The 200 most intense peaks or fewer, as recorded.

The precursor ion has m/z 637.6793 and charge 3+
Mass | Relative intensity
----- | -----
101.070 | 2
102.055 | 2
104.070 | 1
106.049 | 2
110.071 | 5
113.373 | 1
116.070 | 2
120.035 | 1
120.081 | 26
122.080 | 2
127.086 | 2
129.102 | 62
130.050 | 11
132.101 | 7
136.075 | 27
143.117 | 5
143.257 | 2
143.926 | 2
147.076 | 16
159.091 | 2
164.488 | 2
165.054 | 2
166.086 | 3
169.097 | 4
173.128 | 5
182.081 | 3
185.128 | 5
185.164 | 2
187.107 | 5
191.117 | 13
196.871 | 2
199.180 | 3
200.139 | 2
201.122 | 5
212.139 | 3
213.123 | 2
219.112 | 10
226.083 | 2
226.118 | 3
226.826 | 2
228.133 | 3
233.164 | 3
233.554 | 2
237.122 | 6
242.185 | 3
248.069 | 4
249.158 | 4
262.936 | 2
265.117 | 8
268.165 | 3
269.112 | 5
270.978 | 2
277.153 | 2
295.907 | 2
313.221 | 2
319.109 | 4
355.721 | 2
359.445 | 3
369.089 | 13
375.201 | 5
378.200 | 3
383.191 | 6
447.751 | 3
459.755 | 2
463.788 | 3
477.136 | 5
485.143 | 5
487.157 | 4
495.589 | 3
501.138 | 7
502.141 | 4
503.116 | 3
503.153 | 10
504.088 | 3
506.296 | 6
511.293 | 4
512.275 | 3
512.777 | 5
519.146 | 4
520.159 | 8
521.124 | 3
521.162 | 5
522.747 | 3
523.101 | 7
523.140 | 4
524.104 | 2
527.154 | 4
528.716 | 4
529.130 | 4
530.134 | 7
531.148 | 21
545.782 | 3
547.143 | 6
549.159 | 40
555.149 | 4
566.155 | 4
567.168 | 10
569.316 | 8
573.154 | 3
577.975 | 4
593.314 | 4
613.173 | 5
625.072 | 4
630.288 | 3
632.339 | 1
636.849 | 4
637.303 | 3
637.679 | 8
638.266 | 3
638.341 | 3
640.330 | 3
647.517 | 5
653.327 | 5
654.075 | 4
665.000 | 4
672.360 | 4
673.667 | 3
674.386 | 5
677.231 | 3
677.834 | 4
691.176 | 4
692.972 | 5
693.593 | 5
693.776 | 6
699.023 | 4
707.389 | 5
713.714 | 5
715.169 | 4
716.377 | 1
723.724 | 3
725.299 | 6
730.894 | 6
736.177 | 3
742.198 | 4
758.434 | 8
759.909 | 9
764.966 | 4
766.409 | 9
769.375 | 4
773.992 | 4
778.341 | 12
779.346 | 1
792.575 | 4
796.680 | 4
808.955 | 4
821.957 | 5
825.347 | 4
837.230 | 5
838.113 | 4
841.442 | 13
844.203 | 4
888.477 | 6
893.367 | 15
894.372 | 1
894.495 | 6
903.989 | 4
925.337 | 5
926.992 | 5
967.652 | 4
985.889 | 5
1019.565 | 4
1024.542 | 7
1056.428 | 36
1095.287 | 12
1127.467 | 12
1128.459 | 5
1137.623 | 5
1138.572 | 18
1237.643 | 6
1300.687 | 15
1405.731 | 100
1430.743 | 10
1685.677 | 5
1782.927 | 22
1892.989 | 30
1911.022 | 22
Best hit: KTYLPAVDEKLRDLYS
Match confidence: confident, 99%
Formula: C87H139N21O27
Monoisotopic mass: 1910.0149 Da
Precursor mass error: +0.6 ppm
Explained intensity: 26%
Bonds covered: 12 of 15
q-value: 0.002
Observed mass: 1910.016 Da
Ion assignments: Imm-E 102.055 | y(1) 106.049 | Imm-Y 136.075 | b(2)-H2O 212.139 | b(2)-NH3 213.123 | internal PAV 268.165 | y(2) 269.112 | b(3)-H2O 375.201 | internal TYL 378.200 | internal PAVD 383.191 | y(7) 2+ 447.751 | b(4) 506.296 | y(8) 2+ 512.275 | precursor 3+ 637.679 | internal PAVDEK 640.330 | y(5) 653.327 | b(6) 674.386 | y(13) 2+ 759.909 | y(6) 766.409 | b(14) 2+ 821.957 | y(14) 2+ 841.442 | b(8) 888.477 | y(7) 894.495 | y(9) 1138.572 | y(10) 1237.643 | y(12) 1405.731 | y(15) 1782.927 | precursor 1911.022

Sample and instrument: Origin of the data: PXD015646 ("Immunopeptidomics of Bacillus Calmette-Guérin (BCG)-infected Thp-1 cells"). The sample: organism: Homo sapiens infected with Mycobacterium bovis BCG; strain: THP-1; material: macrophage-like cells (PMA-differentiated); treatment: infection with BCG-GFP; extract: HLA class I-bound peptides (W6/32 immunoprecipitation); fraction: pooled odd HPLC fractions. Peptides analyzed as is, no protease digest. Acquisition instrument: Orbitrap Fusion Lumos.